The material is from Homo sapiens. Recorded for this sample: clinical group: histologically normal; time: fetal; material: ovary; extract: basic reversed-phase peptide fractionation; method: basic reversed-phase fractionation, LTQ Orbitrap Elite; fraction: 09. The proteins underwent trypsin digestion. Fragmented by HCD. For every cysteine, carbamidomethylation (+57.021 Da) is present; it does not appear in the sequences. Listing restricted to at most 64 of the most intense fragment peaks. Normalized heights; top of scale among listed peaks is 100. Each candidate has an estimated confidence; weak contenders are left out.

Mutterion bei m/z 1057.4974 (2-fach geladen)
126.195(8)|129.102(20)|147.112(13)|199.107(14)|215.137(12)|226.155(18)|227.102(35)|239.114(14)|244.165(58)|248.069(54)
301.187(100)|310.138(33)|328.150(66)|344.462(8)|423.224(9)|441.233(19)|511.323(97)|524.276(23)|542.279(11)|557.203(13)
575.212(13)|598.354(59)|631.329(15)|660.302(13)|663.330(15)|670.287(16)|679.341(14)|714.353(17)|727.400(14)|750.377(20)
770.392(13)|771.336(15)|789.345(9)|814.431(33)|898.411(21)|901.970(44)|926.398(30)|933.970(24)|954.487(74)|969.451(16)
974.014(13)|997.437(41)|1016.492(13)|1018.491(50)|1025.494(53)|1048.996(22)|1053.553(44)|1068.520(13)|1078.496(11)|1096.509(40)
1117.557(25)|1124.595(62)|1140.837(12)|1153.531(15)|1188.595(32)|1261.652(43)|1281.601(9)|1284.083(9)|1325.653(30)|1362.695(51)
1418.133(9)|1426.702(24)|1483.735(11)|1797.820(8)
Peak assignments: 147.112 is y1 +K | 244.165 is y2 +P | 301.187 is y3 +G | 511.323 is y5 +PI | 598.354 is y6 +S | 727.400 is y7 +E | 814.431 is y8 +S | 1018.491 is y10 +GM(ox) | 1117.557 is y11 +V | 1188.595 is y12 +A | 1325.653 is y13 +H | 663.330 is y13^2 | 1426.702 is y14 +T | 770.392 is y15^2 +L | 933.970 is y18^2 +PET | 248.069 is b2 +SC | 575.212 is b5 +PET | 789.345 is b7 +LT | 926.398 is b8 +H | 997.437 is b9 +A | 1096.509 is b10 +V | 1153.531 is b11 +G | 129.102 is y1-18 | 226.155 is y2-18 | 954.487 is y10-64 | 1053.553 is y11-64 | 1124.595 is y12-64 | 1261.652 is y13-64 | 631.329 is y13-64^2 | 1362.695 is y14-64 | 901.970 is y18-64^2 | 557.203 is b5-18 | 670.287 is b6-18 | 771.336 is b7-18 | 1078.496 is b10-18 | 898.411 is b17-18^2 | 969.451 is a9 | 1068.520 is a10 | 1025.494 is precursor-64^2 | 1048.996 is precursor-17^2 | 199.107 is int PE-28 | 215.137 is int TL | 227.102 is int PE | 239.114 is int TH | 310.138 is int PET-18 | 328.150 is int PET | 441.233 is int PETL | 542.279 is int PETLT | 679.341 is int PETLTH
Peptide matches:
* SCPETLTHAVGM(ox)SESPIGPK, 99%
Mass error: -0.8 ppm
Backbone bonds with an ion: 15 of 19
From protein: Tensin-3 (TNS3, Q68CZ2)
Protein positions: 887-906
Organism: Homo sapiens
Residues whose order the peaks leave open: S1-C2, P3-T5, P16-I17